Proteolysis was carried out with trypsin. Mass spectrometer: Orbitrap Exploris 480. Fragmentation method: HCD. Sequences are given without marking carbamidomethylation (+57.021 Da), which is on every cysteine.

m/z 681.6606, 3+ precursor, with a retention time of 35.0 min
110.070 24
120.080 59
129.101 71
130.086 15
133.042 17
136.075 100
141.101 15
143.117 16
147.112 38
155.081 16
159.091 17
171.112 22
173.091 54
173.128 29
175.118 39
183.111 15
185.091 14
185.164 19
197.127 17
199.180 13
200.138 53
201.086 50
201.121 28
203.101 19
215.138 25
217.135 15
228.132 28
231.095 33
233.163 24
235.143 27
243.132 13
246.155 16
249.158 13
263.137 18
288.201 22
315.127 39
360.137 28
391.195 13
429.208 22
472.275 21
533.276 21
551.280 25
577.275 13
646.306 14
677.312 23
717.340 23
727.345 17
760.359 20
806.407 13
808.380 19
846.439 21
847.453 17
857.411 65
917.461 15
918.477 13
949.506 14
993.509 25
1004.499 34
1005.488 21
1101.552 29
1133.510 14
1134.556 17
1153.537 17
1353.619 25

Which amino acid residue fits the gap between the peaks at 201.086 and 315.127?
That is a gap of 114.041, so it matches asparagine (N) (residue mass 114.043).

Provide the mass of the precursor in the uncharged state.
That works out to 2041.960 Da: (m/z − 1.00728) × 3.

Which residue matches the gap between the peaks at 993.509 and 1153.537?
gap=160.028; residue=cysteine (C) with carbamidomethylation; residue mass=160.031

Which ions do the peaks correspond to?
m/z 147.112: y1 +K
m/z 533.276: y5
m/z 846.439: y8 +ANK
m/z 993.509: y9 +F
m/z 1153.537: y10 +C
m/z 577.275: y10^2
m/z 1353.619: y12 +AE
m/z 677.312: y12^2
m/z 808.380: y14^2 +YV
m/z 201.086: b2 +AE
m/z 315.127: b3 +N
m/z 129.101: y1-18
m/z 130.086: y1-17
m/z 173.091: a2
m/z 391.195: internal NLY
m/z 120.080: immonium F
m/z 133.042: immonium C(cam)
m/z 136.075: immonium Y

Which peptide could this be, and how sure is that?
1) AENLYVAECFANKGPTMK (confidence 99%)

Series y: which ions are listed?
y1, y5, y8, y9, y10, y12 and y14.

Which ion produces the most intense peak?
You are looking at immonium Y at m/z 136.075, which corresponds to the immonium ion of tyrosine.

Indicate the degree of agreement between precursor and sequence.
Using the theoretical m/z of 681.6607, one obtains an error of -0.1 ppm.

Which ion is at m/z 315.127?
Identity of m/z 315.127: b3 - the first 3 residues (AEN), charge 1+.